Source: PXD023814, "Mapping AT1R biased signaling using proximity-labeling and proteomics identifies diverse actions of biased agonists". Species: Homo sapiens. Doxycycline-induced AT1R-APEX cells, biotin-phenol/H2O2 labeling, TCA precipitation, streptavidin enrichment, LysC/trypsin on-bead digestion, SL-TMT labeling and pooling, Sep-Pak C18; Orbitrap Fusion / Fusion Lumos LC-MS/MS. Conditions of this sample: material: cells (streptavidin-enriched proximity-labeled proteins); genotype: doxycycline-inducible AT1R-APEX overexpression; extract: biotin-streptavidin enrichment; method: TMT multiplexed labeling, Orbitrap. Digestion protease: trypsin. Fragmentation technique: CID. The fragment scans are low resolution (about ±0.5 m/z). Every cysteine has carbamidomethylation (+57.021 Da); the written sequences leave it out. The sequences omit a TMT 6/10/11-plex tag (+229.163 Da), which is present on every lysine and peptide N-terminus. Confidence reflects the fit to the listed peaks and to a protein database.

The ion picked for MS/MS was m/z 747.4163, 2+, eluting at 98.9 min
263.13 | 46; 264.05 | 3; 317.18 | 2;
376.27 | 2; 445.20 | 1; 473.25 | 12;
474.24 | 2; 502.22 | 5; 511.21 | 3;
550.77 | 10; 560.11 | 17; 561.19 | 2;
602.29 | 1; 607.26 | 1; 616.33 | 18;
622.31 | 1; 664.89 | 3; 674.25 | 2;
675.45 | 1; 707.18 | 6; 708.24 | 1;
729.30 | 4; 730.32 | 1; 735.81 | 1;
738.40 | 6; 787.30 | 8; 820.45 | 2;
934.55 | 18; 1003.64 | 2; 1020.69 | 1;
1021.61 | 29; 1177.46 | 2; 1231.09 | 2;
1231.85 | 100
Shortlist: {"SPPYIFSPIPF": 0.99}
PTMs: only the fixed ones; Chemical formula: C73[13C]4H109N12[15N]O17; Mass error: +0.8 ppm; Backbone bonds with an ion: 8 of 10; Organism: Homo sapiens; Neutral mass: 1492.818 Da; Order not shown by the fragments: P10-F11
Assigned peaks: y(2) = 263.13; y(3) = 376.27; y(4) = 473.25; y(4) 13C = 474.24; b(3) = 511.21; y(5) = 560.11; y(5) 13C = 561.19; b(4) = 674.25; y(6) = 707.18; y(6) 13C = 708.24; prec-H2O++ = 738.40; b(5) = 787.30; b(6) = 934.55; b(7)-H2O = 1003.64; b(7) = 1021.61; y(10) = 1177.46; b(9) = 1231.85